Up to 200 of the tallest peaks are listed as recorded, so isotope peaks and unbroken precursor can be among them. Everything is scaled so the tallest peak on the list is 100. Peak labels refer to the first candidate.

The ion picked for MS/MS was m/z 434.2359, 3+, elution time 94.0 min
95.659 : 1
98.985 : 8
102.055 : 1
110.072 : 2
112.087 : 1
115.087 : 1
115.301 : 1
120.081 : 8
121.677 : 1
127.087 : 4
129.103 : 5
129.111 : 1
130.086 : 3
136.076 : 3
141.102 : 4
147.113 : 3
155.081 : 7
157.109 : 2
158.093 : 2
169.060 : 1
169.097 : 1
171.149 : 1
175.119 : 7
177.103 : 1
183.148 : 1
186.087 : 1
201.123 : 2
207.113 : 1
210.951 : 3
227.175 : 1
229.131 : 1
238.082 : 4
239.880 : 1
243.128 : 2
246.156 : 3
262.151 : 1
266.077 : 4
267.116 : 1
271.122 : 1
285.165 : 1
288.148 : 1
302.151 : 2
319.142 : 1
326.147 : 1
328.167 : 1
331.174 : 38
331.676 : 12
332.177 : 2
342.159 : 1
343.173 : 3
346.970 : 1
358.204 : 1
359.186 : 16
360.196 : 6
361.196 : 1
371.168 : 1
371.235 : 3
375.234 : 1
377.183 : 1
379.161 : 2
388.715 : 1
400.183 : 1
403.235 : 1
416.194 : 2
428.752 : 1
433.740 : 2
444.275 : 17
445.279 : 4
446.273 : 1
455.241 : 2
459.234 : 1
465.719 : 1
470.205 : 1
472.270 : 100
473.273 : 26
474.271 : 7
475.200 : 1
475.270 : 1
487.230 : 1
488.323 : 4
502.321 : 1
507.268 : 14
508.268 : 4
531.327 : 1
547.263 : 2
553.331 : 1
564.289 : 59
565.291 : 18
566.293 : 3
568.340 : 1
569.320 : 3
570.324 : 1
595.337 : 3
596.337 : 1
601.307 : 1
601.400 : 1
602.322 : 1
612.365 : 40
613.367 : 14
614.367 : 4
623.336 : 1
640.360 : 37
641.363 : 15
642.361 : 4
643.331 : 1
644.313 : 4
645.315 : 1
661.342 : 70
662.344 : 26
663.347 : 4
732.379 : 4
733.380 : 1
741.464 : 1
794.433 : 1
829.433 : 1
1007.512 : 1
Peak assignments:
y1	175.12
y2	246.16
y3	360.20
y4	507.27
y5	564.29
y6	661.34
y6^2+	331.17
y7	732.38
y8	829.43
b2	288.15
b3	359.19
b4	472.27
b5	569.32
b5^2+	285.17
b6	640.36
b8	794.43
y1-18	157.11
y1-17	158.09
y2-17	229.13
y3-17	343.17
y5-17	547.26
y6-17	644.31
b2-17	271.12
b3-17	342.16
b4-17	455.24
b6-17	623.34
b8-18^2+	388.72
a1	129.11
a4	444.28
a6	612.37
internal-PG-28	127.09
internal-PA-28	141.10
internal-PG	155.08
internal-PA	169.10
internal-NA	186.09
internal-PGF	302.15
internal-GFN	319.14
internal-PGFN	416.19
internal-PGFNA	487.23
immonium R-17	112.09
immonium F	120.08
y6^2+ isotope	331.68
y6^2+ 2nd isotope	332.18
y3 isotope	361.20
a4 isotope	445.28
b4 isotope	473.27
y4 isotope	508.27
y5 isotope	565.29
y5 2nd isotope	566.29
b5 isotope	570.32
a6 isotope	613.37
a6 2nd isotope	614.37
b6 isotope	641.36
b6 2nd isotope	642.36
y6-17 isotope	645.32
y6 isotope	662.34
y6 2nd isotope	663.35
y7 isotope	733.38
Possible peptides:
1. RMALPAPGFNAR, probability 0.99
PTMs: none | Chemical formula: C57H93N19O14S | Calculated monoisotopic mass: 1299.6870 Da | Precursor error: -0.9 ppm | Bonds covered: 10 of 11 | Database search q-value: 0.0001 | Order taken from the database: R1-M2

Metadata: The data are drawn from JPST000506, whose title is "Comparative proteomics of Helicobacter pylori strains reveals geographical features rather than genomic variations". Sample details: organism: Helicobacter pylori. The protease used was trypsin.